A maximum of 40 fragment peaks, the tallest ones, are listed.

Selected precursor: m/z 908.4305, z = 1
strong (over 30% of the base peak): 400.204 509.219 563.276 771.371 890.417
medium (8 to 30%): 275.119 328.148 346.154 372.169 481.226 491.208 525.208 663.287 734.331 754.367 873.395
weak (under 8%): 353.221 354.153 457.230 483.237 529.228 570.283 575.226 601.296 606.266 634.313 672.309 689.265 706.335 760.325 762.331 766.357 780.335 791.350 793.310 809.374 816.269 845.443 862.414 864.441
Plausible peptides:
  HHAYPGAGV, 99%
PTMs: none; Matched intensity: 69%; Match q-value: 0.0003; Organism: Homo sapiens; Neutral mass: 907.423 Da; Stretches of unproven order: none
Assignments: b(2) 275.119; b(3) 346.154; y(5) 400.204; a(4) 481.226; b(4)-18 491.208; b(4) 509.219; y(6) 563.276; b(5) 606.266; y(7) 634.313; b(6) 663.287; a(7) 706.335; b(7) 734.331; y(8) 771.371; b(8) 791.350; p-18 890.417

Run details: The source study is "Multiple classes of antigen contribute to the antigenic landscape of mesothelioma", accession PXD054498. Sample organism: Homo sapiens. Data were acquired on peptides that had not been treated with a protease. The data come from Bruker Daltonics timsTOF series.